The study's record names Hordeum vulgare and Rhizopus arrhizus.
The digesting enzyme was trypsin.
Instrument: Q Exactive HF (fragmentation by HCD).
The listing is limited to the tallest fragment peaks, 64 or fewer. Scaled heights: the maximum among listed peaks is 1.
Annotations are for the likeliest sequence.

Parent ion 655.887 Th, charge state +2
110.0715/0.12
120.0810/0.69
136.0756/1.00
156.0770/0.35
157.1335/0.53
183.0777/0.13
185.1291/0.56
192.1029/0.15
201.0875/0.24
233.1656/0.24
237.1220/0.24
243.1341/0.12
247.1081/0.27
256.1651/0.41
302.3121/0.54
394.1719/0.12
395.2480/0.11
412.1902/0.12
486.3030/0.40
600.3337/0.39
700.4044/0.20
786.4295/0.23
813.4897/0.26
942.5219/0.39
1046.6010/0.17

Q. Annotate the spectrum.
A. y4 = 486.30, y6 +VD = 700.40, y7 +L = 813.49, y8 +E = 942.52, b2 +AL = 185.13, b3 +A = 256.17, a2 = 157.13

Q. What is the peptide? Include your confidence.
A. ALAIELVDTPIR
Match confidence: very high, 99%

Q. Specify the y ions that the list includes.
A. y4, y6, y7 and y8.